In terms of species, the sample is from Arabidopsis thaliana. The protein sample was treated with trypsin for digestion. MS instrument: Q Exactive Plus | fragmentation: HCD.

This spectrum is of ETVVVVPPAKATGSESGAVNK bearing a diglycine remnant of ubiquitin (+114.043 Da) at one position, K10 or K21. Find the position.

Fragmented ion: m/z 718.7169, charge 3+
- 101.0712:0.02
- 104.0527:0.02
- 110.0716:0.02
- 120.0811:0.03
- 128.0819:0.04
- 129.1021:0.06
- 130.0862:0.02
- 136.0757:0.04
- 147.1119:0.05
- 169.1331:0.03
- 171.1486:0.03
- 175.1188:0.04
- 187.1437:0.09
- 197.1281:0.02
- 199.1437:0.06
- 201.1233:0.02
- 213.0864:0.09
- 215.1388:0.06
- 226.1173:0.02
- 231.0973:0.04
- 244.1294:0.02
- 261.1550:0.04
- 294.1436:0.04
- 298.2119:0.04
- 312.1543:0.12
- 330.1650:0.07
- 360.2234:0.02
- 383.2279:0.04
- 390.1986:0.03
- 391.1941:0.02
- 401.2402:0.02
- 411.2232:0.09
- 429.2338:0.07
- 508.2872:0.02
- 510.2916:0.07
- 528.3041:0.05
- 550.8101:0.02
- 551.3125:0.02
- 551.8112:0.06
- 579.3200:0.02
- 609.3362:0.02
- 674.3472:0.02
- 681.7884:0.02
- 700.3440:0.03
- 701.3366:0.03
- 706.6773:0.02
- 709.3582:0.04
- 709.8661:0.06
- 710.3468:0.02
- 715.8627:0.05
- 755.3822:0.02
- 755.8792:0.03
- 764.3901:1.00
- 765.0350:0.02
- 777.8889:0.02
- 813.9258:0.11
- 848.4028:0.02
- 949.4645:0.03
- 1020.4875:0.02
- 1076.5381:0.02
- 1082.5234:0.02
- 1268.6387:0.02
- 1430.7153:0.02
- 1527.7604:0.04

What is seen for y1 at 147.1119, y9 at 848.4028 and y10 at 949.4645 fits K10 and does not fit K21. The peptide is ETVVVVPPAK[GG]ATGSESGAVNK; the site is K10.

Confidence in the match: 0.99
Explained peaks:
764.3901 → y15^2
312.1543 → b3-18
813.9258 → y16^2
411.2232 → b4-18
213.0864 → b2-18
510.2916 → b5-18
330.1650 → b3
429.2338 → b4
129.1021 → y1-18
199.1437 → internal-VV
528.3041 → b5
715.8627 → y14^2
147.1119 → y1
298.2119 → internal-VVV
261.1550 → y2
231.0973 → b2
1527.7604 → y15
755.8792 → y15-17^2
171.1486 → internal-VV-28
949.4645 → y10
169.1331 → internal-VP-28
848.4028 → y9
197.1281 → internal-VP
1430.7153 → y14
130.0862 → y1-17
755.3822 → y15-18^2
201.1233 → internal-TV
1020.4875 → y11
508.2872 → internal-PPAK[GG]
579.3200 → internal-PPAK[GG]A
401.2402 → a4
244.1294 → y2-17
360.2234 → y3